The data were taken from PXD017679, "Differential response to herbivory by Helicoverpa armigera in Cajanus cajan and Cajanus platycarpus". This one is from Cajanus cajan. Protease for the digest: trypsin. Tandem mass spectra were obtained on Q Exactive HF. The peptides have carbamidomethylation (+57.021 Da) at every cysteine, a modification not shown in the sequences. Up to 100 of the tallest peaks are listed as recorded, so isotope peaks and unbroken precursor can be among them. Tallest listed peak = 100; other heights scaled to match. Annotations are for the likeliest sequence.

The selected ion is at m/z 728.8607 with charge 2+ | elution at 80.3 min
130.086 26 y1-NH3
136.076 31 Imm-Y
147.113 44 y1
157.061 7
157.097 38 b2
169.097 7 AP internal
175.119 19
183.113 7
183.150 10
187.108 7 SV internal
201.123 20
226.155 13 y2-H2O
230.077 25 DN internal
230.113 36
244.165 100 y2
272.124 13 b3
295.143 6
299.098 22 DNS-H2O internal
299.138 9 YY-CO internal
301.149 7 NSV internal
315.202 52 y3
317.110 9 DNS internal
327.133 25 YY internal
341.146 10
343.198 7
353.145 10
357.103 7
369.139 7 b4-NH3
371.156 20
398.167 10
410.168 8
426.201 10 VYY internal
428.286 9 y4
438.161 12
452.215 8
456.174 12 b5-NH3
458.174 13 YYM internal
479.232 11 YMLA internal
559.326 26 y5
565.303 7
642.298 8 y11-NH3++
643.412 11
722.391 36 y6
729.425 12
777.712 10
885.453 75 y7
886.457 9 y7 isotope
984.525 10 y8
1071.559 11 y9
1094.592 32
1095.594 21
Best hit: GVDNSVYYMLAPK, 99%
PTMs: none
Theoretical neutral mass: 1455.7068 Da
Intensity explained: 70%
Protein: isoamylase (KK1_023884, A0A151TKF6)
Taxon: Cajanus cajan
Measured neutral mass: 1455.707 Da